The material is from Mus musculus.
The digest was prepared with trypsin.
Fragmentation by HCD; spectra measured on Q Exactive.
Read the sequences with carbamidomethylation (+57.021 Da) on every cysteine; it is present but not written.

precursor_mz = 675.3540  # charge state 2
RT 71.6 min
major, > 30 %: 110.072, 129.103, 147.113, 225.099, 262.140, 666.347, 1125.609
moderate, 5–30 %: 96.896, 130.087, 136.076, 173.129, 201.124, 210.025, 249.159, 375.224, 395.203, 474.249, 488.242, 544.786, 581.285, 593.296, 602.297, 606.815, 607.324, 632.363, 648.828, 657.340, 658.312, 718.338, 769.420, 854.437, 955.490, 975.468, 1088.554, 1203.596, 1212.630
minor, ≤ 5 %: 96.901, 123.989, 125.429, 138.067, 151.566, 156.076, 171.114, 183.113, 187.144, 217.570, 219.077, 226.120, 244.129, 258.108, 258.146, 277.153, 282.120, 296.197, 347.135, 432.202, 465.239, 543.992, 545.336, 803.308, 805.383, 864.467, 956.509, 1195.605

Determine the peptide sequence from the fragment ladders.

In neutral form, the 2+ precursor at m/z 675.3540 has a mass of 1348.693 Da.

Reading the y ions from the C-terminus, with water plus a proton (19.018) as the start:
y1 147.113: +128.095 = K
y2 262.140: +115.027 = D
y3 375.224: +113.084 = L/I
y5 545.336: +170.112 = a mass that would fit A + V, or G + L/I
y6 632.363: +87.027 = S
y7 769.420: +137.057 = H
y8 955.490: +186.070 = W
y10 1125.609: +170.119 = a mass that would fit A + V, or G + L/I
y11 1212.630: +87.021 = S
Taking the last y ion from MH+ leaves 137.07 = H

b series, N-terminal residue first, counted from a proton (1.007):
b2 225.099: +224.092 = a mass that would fit H + S
b3 282.120: +57.021 = G
b4 395.203: +113.083 = L/I
b5 581.285: +186.082 = W
b6 718.338: +137.053 = H
b7 805.383: +87.045 = S
b(n) 1088.554: +283.171 = a stretch of undetermined residues
b(n) 1203.596: +115.042 = D
From the final b ion to the full peptide (MH+, water subtracted): 128.09 = K

The steps fix HSGLWHS(170.112 Da)LDK, where a mass stands for residues that they leave open. L = Leu or Ile.

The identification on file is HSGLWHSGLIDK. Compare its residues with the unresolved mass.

170.112: GL, 170.106 by calculation
Its calculated mass is 1348.689 Da, and the precursor gives 1348.693.

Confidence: 99%
Marked peaks: Imm-H at 110.072; y1-H2O at 129.103; y1-NH3 at 130.087; y1 at 147.113; internal GL at 171.114; b2 at 225.099; y2-H2O at 244.129; internal SGL at 258.146; y2 at 262.140; b3 at 282.120; y3 at 375.224; b4 at 395.203; b9(2+) at 488.242; b10(2+) at 544.786; y5 at 545.336; b5 at 581.285; b11-H2O(2+) at 593.296; b11(2+) at 602.297; y11(2+) at 606.815; y6 at 632.363; precursor-H2O(2+) at 666.347; b6 at 718.338; y7 at 769.420; b7 at 805.383; y8 at 955.490; b9 at 975.468; b10 at 1088.554; y10 at 1125.609; y11-NH3 at 1195.605; b11 at 1203.596; y11 at 1212.630